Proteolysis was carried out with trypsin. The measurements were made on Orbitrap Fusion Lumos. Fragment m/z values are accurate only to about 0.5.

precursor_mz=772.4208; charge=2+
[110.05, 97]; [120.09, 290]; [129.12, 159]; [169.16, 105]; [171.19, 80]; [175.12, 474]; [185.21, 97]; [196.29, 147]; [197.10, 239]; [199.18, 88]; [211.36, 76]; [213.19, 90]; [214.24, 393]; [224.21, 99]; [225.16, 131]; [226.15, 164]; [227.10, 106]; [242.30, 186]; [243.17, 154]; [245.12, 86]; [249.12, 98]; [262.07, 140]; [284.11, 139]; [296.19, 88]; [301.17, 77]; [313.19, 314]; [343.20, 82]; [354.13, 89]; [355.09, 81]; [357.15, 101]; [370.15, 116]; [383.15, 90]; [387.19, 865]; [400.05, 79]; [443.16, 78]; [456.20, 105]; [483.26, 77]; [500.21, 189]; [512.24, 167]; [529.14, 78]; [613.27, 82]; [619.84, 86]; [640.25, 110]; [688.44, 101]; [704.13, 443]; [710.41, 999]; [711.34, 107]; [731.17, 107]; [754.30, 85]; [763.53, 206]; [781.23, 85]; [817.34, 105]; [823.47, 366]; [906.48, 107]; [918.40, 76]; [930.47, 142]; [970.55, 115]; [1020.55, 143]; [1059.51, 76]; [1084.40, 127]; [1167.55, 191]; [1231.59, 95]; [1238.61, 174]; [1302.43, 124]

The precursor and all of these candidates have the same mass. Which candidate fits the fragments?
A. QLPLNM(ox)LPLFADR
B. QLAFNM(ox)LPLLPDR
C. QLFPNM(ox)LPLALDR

Candidate B. Looking at matched b and y ions, we get 3 for A, 12 for B and 4 for C.

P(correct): 99%
Annotation:
120.09: imm F
175.12: y1
214.24: a2
224.21: b2-H2O
225.16: b2-NH3
296.19: b3-NH3
313.19: b3
370.15: y3-NH3
387.19: y3
443.16: b4-NH3
483.26: y4-NH3
500.21: y4
613.27: y5
710.41: y6
711.34: y6 M+1
763.53: p-H2O++
817.34: b7-NH3
823.47: y7
970.55: y8
1231.59: y10